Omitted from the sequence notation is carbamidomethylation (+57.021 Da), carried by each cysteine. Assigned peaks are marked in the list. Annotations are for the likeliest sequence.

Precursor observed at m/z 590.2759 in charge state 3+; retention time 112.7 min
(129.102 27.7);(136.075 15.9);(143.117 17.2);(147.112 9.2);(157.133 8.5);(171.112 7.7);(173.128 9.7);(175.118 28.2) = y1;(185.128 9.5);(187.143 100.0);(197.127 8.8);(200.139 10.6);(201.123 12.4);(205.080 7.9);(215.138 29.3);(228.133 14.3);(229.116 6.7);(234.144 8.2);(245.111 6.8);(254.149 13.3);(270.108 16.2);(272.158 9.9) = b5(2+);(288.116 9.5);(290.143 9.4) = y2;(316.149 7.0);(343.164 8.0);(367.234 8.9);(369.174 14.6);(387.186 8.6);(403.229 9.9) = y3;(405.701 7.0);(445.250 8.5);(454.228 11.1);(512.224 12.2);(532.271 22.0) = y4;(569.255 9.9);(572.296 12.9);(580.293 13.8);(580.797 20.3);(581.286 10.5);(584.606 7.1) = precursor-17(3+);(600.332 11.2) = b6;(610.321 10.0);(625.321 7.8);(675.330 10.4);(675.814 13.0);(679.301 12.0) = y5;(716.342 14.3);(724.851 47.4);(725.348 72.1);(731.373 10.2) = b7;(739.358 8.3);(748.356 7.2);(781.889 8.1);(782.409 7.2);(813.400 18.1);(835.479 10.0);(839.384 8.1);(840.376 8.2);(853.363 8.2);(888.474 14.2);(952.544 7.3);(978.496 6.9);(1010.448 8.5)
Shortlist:
- KLDVSGMSGNTM(+15.99)EIDR, probability 90%
Modified residues: oxidation on M12
Elemental formula: C70H121N21O28S2
Measured neutral mass: 1767.806 Da

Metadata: Conditions of this sample: organism: Synechococcus; treatment: cyanophage infection. Digestion was done with trypsin. Instrument used: Q Exactive. Fragmentation used: HCD.